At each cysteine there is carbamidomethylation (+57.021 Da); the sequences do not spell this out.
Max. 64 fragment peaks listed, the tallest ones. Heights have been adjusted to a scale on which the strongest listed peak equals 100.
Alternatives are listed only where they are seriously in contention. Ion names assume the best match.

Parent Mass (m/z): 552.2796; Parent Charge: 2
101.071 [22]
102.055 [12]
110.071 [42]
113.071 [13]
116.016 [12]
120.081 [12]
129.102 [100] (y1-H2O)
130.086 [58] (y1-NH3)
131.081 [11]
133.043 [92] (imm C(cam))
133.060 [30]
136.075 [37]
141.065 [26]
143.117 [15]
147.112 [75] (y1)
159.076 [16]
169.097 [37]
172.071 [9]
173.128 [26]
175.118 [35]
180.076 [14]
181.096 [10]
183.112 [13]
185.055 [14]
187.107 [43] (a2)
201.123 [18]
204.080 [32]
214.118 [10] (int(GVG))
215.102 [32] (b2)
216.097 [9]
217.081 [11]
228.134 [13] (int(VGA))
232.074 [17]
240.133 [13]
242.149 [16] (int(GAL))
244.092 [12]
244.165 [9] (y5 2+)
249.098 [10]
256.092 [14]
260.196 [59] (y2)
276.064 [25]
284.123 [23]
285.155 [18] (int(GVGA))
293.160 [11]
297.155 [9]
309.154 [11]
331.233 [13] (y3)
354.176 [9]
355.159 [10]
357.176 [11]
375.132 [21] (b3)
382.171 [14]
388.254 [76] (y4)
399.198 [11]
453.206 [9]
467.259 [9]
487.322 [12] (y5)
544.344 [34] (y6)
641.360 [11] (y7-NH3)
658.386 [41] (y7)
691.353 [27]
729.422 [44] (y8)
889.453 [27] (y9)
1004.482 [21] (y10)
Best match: VDCANGVGALK
Chance of being right: 0.99
Other possibilities: none
Molecular formula: C45H78N14O16S; Theoretical neutral mass: 1102.5441 Da; Backbone bonds with an ion: 10 of 10; Order not fixed by the main ion series: none

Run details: Taxon: Equus caballus. The sample: material: synovial fluid; extract: ProteoMiner depleted. Protein digestion was performed with trypsin. What were the spectra measured on? Q Exactive.